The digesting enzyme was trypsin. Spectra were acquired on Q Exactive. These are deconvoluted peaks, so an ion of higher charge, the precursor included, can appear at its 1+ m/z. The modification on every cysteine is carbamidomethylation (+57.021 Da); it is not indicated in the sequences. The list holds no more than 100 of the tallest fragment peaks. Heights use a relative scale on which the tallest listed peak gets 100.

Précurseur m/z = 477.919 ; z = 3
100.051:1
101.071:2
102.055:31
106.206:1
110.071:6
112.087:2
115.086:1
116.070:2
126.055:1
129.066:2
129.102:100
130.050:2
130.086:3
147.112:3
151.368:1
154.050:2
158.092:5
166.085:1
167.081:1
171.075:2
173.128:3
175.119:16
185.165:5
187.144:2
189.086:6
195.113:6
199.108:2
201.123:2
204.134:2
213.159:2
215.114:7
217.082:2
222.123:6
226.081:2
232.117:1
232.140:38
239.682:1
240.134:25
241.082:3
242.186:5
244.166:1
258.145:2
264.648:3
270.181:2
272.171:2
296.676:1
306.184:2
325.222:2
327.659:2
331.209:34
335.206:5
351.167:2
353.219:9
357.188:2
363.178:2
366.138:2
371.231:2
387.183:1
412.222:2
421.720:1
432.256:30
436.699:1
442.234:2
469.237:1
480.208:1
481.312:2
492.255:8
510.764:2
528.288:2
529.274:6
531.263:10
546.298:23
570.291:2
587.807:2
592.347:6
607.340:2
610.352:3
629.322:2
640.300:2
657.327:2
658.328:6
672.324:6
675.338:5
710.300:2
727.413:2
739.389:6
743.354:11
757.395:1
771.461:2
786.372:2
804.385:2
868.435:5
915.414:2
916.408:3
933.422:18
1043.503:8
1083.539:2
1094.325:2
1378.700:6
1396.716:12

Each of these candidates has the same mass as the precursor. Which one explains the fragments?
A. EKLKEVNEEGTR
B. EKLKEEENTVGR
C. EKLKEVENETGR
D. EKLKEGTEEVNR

Option B, EKLKEEENTVGR. Matched b and y ions per candidate: 8 for A, 13 for B, 9 for C and 8 for D.

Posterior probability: 99%
Assignments: 175.119 = y1 +R, 232.140 = y2 +G, 331.209 = y3 +V, 432.256 = y4 +T, 546.298 = y5 +N, 675.338 = y6 +E, 804.385 = y7 +E, 933.422 = y8 +E, 531.263 = y9++ +K, 587.807 = y10++ +L, 258.145 = b2 +EK, 371.231 = b3 +L, 629.322 = b11++, 158.092 = y1-NH3, 215.114 = y2-NH3, 528.288 = y5-H2O, 529.274 = y5-NH3, 264.648 = y5-H2O++, 657.327 = y6-H2O, 786.372 = y7-H2O, 915.414 = y8-H2O, 916.408 = y8-NH3, 1043.503 = y9-H2O, 240.134 = b2-H2O, 353.219 = b3-H2O, 481.312 = b4-H2O, 610.352 = b5-H2O, 739.389 = b6-H2O, 868.435 = b7-H2O, 1083.539 = b9-H2O, 102.055 = a1, 173.128 = int(TV-CO), 201.123 = int(TV), 242.186 = int(KL), 112.087 = imm(R-NH3)